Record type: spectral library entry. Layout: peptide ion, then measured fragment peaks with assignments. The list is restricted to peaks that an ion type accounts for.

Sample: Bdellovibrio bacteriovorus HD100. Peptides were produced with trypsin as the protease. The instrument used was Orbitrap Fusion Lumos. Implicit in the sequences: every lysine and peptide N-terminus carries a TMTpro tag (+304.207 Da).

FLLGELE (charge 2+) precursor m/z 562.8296
mz:148.0599 int:25.56 (y1)
mz:187.0713 int:14.27 (internal GE)
mz:261.1433 int:23.51 (y2)
mz:452.2819 int:44.29 (b1)
mz:565.3652 int:100.00 (b2)
mz:678.4489 int:43.78 (b3)
mz:735.4675 int:57.17 (b4)
mz:836.5153 int:28.06 (a5)
mz:864.5128 int:92.14 (b5)
Confidence: 99%

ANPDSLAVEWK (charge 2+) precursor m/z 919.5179
mz:305.2139 int:26.42 (tag ion)
mz:348.2564 int:14.66 (a1)
mz:376.2514 int:100.00 (b1)
mz:451.3189 int:28.69 (y1)
mz:490.2944 int:53.92 (b2)
mz:637.4012 int:38.46 (y2)
mz:702.3722 int:18.10 (b4)
mz:766.4399 int:34.91 (y3)
mz:865.5066 int:8.56 (y4)
mz:902.4897 int:21.96 (b6)
mz:936.5434 int:13.39 (y5)
mz:973.5287 int:18.28 (b7)
mz:1072.5973 int:14.30 (b8)
mz:1201.6481 int:10.22 (b9)
mz:1348.7460 int:13.37 (y9)
mz:1349.7509 int:16.55 (y9 isotope)
Confidence: 99%

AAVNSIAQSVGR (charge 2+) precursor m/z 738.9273
mz:215.1138 int:12.30 (y2-17)
mz:232.1401 int:7.67 (y2)
mz:305.2136 int:28.26 (tag ion)
mz:314.1826 int:9.24 (y3-17)
mz:331.2084 int:12.74 (y3)
mz:348.2561 int:22.39 (a1)
mz:376.2506 int:75.00 (b1)
mz:401.2116 int:7.10 (y4-17)
mz:418.2388 int:25.90 (y4)
mz:447.2878 int:59.63 (b2)
mz:529.2717 int:6.74 (y5-17)
mz:546.2979 int:14.28 (y5)
mz:546.3558 int:44.37 (b3)
mz:600.3087 int:8.81 (y6-17)
mz:617.3345 int:28.96 (y6)
mz:660.3983 int:31.44 (b4)
mz:729.4205 int:18.03 (b5-18)
mz:729.9202 int:30.47 (precursor-18(2+))
mz:730.4143 int:60.38 (y7)
mz:747.4312 int:59.37 (b5)
mz:817.4485 int:24.19 (y8)
mz:832.5226 int:7.42 (a6)
mz:842.4998 int:9.96 (b6-18)
mz:860.5154 int:35.22 (b6)
mz:914.4696 int:12.60 (y9-17)
mz:931.4946 int:41.92 (y9)
mz:1030.5623 int:44.20 (y10)
mz:1059.6078 int:13.42 (b8)
mz:1101.5980 int:100.00 (y11)
mz:1146.6414 int:8.86 (b9)
Confidence: 99%